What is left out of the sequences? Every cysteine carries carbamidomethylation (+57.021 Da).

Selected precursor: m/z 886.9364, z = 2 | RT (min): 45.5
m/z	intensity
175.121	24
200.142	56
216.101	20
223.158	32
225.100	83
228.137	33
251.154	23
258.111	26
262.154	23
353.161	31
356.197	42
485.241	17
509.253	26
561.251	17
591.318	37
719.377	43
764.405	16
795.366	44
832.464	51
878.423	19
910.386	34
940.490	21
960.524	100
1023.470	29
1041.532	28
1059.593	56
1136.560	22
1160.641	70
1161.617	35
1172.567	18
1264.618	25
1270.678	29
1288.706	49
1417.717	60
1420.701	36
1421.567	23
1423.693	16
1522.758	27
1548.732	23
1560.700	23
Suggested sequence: SHQGVQLIDFSPCER
Estimated probability: 99%
Alternatives: nothing close
Modifications: only the fixed ones; Formula: C75H117N23O25S; Explained intensity: 25%; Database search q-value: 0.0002; Species: Homo sapiens; Precursor neutral mass: 1771.858 Da
Peak annotations:
175.121 y1
225.100 b2
353.161 b3
509.253 b5
561.251 y4
878.423 prec-NH3^2+
910.386 y7
1023.470 y8
1136.560 y9
1264.618 y10
1420.701 y12

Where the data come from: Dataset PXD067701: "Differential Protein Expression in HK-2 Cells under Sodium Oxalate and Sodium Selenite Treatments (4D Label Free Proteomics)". The sample was sourced from Homo sapiens. Experimental condition: strain: HK-2; material: cells. Peptides were produced with trypsin as the protease. How were the spectra acquired? On Q Exactive, using HCD.